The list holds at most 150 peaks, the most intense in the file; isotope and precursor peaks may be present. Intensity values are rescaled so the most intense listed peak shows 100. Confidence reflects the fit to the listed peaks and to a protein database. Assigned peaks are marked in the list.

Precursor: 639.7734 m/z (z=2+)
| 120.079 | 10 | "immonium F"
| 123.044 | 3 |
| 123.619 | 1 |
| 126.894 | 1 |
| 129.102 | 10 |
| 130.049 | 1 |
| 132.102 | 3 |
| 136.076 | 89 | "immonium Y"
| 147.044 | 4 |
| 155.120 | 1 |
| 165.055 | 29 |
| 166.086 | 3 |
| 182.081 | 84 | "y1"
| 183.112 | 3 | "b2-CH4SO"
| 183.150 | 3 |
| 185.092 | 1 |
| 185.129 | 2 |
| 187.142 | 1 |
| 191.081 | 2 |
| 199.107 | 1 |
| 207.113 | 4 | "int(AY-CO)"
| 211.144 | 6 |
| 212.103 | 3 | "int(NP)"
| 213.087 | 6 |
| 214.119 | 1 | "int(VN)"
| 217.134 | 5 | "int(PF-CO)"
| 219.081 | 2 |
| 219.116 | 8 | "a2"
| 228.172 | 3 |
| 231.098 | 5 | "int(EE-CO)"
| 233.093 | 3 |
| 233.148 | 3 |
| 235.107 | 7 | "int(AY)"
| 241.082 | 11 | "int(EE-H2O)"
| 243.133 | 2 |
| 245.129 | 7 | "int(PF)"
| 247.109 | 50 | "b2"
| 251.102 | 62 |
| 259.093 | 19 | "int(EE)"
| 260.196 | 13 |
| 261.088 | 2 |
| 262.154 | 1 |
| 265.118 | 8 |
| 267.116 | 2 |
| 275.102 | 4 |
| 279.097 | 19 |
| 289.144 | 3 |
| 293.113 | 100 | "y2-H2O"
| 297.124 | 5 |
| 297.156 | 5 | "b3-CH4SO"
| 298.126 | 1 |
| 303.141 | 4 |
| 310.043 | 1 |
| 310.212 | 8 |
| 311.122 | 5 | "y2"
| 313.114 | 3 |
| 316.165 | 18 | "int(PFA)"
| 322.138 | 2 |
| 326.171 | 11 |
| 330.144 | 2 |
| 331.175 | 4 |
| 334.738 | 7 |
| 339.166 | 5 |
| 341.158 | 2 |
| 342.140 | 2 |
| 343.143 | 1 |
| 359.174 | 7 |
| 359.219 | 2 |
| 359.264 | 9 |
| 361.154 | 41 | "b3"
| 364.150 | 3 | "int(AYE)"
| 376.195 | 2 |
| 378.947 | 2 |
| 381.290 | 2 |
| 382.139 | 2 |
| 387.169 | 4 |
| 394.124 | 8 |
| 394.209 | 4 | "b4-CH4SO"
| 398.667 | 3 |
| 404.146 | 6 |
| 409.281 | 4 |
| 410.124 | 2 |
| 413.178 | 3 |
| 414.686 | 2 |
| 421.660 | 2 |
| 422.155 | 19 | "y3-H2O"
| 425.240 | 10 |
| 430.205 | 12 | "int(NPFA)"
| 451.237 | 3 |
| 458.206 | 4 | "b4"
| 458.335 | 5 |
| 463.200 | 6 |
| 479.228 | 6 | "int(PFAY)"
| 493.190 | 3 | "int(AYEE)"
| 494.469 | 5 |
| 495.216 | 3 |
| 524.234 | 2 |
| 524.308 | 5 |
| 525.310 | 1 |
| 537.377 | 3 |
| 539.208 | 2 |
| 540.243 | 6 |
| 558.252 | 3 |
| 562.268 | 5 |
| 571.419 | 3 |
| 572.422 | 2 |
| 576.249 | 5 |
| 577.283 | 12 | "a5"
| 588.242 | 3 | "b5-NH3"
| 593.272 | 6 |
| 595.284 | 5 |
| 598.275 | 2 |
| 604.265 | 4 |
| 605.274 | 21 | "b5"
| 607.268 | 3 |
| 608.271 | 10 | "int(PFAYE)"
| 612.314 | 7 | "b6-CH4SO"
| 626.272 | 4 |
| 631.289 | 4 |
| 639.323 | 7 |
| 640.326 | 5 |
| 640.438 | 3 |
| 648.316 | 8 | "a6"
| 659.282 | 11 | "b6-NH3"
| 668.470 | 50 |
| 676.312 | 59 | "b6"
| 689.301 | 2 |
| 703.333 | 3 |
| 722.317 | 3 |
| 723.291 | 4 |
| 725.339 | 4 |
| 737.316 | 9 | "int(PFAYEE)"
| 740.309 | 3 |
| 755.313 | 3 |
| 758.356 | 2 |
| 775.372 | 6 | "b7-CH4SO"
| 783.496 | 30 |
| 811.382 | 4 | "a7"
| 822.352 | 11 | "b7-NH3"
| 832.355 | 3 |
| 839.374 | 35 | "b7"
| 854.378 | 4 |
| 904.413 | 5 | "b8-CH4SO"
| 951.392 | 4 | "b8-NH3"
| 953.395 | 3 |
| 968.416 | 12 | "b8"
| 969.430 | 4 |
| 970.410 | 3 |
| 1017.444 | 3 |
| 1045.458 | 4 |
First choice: M(+15.99)VNPFAYEEY
Confidence: near certain, 99%
Error: +3.8 ppm; Bond coverage: 8 of 9; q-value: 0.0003; From protein: Nucleolar protein 10 (NOL10, Q9BSC4); Measured neutral mass: 1277.532 Da; Order not shown by the fragments: M1-V2

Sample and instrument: The sample is from Homo sapiens. Sample details: strain: C1R.B*35:01; material: B-lymphoblastoid cells; genotype: transfected with HLA-B*35:01; treatment: uninfected; extract: HLA class I peptides immunopurified with W6/32 antibody; fraction: pool 8. These are peptides measured without any protease digest. Spectrometer: Q Exactive.